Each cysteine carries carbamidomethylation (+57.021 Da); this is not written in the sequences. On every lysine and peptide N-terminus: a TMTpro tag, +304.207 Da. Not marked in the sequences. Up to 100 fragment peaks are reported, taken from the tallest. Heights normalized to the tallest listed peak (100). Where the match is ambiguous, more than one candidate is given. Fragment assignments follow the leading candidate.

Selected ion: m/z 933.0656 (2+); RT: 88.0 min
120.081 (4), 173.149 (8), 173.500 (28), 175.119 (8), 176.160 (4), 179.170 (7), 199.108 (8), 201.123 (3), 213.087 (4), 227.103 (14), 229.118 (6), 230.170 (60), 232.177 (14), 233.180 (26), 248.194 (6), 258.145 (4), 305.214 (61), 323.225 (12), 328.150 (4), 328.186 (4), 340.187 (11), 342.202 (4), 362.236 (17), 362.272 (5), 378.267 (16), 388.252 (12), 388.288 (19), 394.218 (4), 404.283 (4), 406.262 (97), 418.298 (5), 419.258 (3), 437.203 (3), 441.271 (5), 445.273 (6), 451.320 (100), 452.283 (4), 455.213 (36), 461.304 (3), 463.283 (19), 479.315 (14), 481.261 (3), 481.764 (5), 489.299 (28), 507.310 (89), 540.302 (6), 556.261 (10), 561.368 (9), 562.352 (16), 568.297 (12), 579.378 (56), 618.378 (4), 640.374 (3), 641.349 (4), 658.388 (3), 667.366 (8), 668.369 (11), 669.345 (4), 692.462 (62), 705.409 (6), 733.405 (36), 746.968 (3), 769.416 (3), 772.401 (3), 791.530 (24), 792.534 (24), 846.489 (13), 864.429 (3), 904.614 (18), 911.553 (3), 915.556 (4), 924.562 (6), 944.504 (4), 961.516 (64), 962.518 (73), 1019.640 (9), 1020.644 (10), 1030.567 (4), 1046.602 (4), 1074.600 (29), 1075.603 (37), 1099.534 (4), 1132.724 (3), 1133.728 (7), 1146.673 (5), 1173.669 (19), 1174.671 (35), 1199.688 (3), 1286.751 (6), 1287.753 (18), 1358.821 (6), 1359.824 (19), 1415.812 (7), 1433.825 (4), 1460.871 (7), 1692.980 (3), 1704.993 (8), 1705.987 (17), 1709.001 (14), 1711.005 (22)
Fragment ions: {"451.320": "y1+ +K", "579.378": "y2+ +Q", "692.462": "y3+ +L", "791.530": "y4+ +V", "904.614": "y5+ +I", "1019.640": "y6+ +D", "1132.724": "y7+ +L", "1358.821": "y9+ +PE", "406.262": "b1+ +T", "507.310": "b2+ +T", "733.405": "b4+ +PE", "846.489": "b5+ +L", "961.516": "b6+ +D", "1074.600": "b7+ +I", "1173.669": "b8+ +V", "1286.751": "b9+ +L", "561.368": "y2-H2O+", "562.352": "y2-NH3+", "489.299": "b2-H2O+", "378.267": "a1+", "479.315": "a2+", "705.409": "a4+", "1046.602": "a7+", "199.108": "int. TP", "201.123": "int. LD-CO", "227.103": "int. PE", "229.118": "int. LD", "328.150": "int. TPE", "328.186": "int. DIV", "340.187": "int. PEL", "342.202": "int. LDI", "441.271": "int. LDIV", "455.213": "int. PELD", "568.297": "int. PELDI", "667.366": "int. PELDIV", "305.214": "whole tag", "792.534": "y4+ isotope", "962.518": "b6+ isotope", "1020.644": "y6+ isotope", "1075.603": "b7+ isotope"}
Interpretation: TTPELDIVLQK - 0.99
Mods: only the fixed ones
Mass error: -0.0 ppm
Cleavages seen: 9 of 10
Order not fixed by the main ion series: P3-E4

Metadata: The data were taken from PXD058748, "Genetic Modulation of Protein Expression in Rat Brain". Taxon: Rattus norvegicus. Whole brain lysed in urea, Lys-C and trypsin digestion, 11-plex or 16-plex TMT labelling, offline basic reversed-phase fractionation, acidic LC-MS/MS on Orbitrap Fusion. Digestion protease: trypsin. The spectra come from Orbitrap Fusion, and fragmentation was by HCD.